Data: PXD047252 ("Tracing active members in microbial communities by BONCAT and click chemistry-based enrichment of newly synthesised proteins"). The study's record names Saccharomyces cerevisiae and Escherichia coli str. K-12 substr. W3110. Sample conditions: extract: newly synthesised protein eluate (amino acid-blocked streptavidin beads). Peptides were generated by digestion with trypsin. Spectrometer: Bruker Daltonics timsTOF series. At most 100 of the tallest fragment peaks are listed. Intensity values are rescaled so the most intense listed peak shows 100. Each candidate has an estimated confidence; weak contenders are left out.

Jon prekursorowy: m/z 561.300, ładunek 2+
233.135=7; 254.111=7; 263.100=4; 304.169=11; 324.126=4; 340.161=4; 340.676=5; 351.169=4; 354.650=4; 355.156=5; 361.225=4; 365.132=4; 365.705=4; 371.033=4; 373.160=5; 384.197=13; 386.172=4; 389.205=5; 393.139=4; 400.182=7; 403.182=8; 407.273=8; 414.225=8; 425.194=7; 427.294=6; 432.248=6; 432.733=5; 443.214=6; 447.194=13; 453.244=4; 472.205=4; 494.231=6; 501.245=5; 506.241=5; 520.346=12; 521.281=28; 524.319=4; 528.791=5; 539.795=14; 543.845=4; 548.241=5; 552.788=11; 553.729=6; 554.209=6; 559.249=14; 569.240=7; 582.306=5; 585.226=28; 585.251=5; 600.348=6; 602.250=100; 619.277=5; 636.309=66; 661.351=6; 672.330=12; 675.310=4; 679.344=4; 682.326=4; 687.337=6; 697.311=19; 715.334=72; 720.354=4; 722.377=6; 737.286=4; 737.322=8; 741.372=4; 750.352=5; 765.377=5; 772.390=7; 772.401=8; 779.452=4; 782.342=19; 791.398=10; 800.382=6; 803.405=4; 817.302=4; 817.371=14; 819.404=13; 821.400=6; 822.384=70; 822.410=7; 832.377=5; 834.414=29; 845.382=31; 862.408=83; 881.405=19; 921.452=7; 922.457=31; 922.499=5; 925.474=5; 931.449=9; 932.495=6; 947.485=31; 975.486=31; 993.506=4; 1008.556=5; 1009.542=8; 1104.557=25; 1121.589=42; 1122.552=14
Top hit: (+43.01)-REGTDLFLK (45%)
Fragment annotation: b3 (386.172) | y3 (407.273) | y4 (520.346) | p-NH3^2 (552.788) | b5-NH3 (585.226) | b5 (602.250) | a6 (687.337) | b6 (715.334) | b7-NH3 (845.382) | b7 (862.408) | y8 (922.499) | a8 (947.485) | b8 (975.486) | p (1121.589)